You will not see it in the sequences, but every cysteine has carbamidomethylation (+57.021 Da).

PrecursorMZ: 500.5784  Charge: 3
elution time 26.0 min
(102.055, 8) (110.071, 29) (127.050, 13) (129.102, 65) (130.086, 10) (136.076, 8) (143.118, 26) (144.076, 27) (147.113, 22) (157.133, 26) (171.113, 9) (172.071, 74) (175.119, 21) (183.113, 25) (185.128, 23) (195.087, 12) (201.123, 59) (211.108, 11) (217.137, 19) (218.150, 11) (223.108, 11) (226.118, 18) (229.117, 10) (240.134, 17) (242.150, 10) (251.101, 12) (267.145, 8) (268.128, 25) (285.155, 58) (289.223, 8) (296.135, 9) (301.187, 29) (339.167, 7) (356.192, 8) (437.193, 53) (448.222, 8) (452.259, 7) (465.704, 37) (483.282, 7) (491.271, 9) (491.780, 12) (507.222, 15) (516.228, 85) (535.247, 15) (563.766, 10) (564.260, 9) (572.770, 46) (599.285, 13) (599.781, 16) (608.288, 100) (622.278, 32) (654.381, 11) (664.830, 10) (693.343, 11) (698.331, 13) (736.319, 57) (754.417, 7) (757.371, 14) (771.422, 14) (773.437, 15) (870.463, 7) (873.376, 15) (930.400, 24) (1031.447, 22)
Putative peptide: NGLALTGHNSSSGER, probability 99%
Modifications: none
Precursor mass error: +0.6 ppm
Bond coverage: 11 of 14
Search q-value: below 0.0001
Neutral mass: 1498.713 Da
Residues the ladder does not order: S11-E14
What each peak is:
E immonium	102.06
H immonium	110.07
internal GL-CO	143.12
a2	144.08
internal LA-CO	157.13
internal GL	171.11
b2	172.07
y1	175.12
internal LA	185.13
internal GH	195.09
internal GLA	242.15
b3-H2O	267.15
y5^2	268.13
b3	285.16
internal TGH	296.14
b4-NH3	339.17
b4	356.19
y8^2	437.19
y9^2	465.70
y10-H2O^2	507.22
y10^2	516.23
y5	535.25
y11-H2O^2	563.77
y11-NH3^2	564.26
y11^2	572.77
y12-H2O^2	599.29
y12-H2O^2 iso1	599.78
y12^2	608.29
y6	622.28
y13^2	664.83
y14^2	693.34
y7	736.32
y8	873.38
y9	930.40
y10	1031.45

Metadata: The sample was sourced from Marchantia polymorpha. The sample: run type: fraction series; material: thallus with rhizoids; pooled conditions: Tak-1, Tak-2, Mpfer-1, Mpmri-1; extract: strong cation exchange fractionation; fraction: SCX fraction 8. Digestion: trypsin. The peptide ions were fragmented by HCD; the mass spectrometer was Q Exactive Plus.